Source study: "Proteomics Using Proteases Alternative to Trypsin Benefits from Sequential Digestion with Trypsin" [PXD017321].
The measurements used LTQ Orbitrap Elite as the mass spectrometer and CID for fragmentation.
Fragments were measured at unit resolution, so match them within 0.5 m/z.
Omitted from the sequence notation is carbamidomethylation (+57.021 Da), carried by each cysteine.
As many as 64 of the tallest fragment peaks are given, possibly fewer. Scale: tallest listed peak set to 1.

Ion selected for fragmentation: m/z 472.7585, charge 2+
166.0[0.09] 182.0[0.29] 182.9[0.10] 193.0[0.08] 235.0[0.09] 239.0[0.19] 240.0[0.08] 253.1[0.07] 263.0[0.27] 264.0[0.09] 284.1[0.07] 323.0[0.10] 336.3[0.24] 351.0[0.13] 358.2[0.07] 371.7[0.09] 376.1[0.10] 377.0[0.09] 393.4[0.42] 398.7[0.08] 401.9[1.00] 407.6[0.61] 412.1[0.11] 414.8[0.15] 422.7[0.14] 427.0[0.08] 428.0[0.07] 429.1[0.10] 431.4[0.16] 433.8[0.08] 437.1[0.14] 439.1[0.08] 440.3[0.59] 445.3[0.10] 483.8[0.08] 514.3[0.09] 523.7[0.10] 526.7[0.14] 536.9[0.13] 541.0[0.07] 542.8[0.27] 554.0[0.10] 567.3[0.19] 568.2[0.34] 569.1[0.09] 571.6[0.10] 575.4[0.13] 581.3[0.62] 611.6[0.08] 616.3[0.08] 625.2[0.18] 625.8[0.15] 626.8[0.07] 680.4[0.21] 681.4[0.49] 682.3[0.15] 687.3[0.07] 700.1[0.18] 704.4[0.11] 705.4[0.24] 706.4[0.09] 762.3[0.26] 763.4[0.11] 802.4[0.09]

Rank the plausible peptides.
AAPHHWLL
ID confidence: 0.99

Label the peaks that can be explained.
y6^2 at 401.9, b7^2 at 407.6, y4 at 568.2, y5 at 705.4, y3 at 431.4, y5 iso1 at 706.4, y4 iso1 at 569.1, y6 at 802.4, b5 at 514.3, y5-H2O at 687.3

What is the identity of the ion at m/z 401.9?
The peak at m/z 401.9 is the ion y6^2, which here means the last 6 residues (PHHWLL), charge 2+.

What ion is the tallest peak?
That's y6^2 at m/z 401.9, in other words the last 6 residues (PHHWLL), charge 2+.

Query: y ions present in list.
y3, y4, y5 and y6.